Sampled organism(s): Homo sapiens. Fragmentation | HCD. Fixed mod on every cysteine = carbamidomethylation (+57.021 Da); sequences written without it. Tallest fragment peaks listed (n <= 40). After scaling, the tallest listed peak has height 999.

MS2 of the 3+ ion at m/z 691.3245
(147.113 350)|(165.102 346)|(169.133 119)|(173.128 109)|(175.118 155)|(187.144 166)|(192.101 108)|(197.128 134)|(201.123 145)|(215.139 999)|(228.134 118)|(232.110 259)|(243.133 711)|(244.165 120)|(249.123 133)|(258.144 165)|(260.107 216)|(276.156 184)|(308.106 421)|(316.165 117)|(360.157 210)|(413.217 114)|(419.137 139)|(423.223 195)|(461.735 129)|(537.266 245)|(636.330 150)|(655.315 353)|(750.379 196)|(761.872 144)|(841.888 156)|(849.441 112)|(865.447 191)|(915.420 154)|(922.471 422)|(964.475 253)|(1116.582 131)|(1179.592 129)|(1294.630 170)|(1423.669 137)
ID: IEFCVEDSKDVNVNFEK
Posterior probability: 99%
Mods: only the fixed ones
Formula: C90H138N22O32S
Mass error: -2.5 ppm
Intensity explained: 61%
Protein match: Prostaglandin E synthase 3 (PTGES3, Q15185)
Residues: 17-33
Taxon: Homo sapiens
Precursor neutral mass: 2070.952 Da
Peaks accounted for:
215.14	a2+
243.13	b2+
308.11	int(FC)
147.11	y1+
232.11	int(CV-CO)
964.48	y8+
537.27	y4+
260.11	int(CV)
750.38	y6+
423.22	y3+
276.16	y2+
1294.63	y11+
258.14	y2-H2O+
841.89	y14++
915.42	y15++
636.33	y5+
761.87	y13++
1423.67	y12+
1179.59	y10+
849.44	y7+